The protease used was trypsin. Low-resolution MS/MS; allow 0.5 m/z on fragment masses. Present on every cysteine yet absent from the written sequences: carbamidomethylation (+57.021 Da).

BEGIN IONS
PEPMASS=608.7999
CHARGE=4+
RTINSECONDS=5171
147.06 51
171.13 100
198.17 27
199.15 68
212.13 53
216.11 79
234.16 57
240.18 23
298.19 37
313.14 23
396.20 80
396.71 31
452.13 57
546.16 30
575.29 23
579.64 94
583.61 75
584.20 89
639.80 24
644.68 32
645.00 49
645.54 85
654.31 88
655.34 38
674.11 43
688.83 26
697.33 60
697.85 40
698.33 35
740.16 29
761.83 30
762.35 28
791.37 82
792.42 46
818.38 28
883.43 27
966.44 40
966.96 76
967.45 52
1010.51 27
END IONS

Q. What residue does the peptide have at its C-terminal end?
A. K, that is, lysine.

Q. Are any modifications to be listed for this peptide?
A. No, none.

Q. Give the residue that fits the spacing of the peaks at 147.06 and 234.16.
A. The separation is 87.10, consistent with serine (S) at residue mass 87.03.

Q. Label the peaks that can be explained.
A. 147.06 [y1 +K], 234.16 [y2 +S], 452.13 [y4 +FA], 654.31 [y6 +SD], 791.37 [y7 +H], 639.80 [y11++], 697.33 [y12++ +D], 761.83 [y13++ +K], 818.38 [y14++ +L], 966.96 [y17++ +PAE], 645.00 [y17+++], 199.15 [b2 +TP], 313.14 [b3 +N], 171.13 [a2], 883.43 [a9], 396.20 [b4-H2O or y7++], 655.34 [y6 isotope], 792.42 [y7 isotope]

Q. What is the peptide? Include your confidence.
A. TPNTSPAELKDMVEKHSDFASK
P(correct): 99%
Alternatives: nothing close

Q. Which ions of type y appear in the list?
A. y1, y2, y4, y6, y7, y11, y12, y13, y14 and y17.

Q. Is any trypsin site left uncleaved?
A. Yes: after K10 and K15 (2 in all).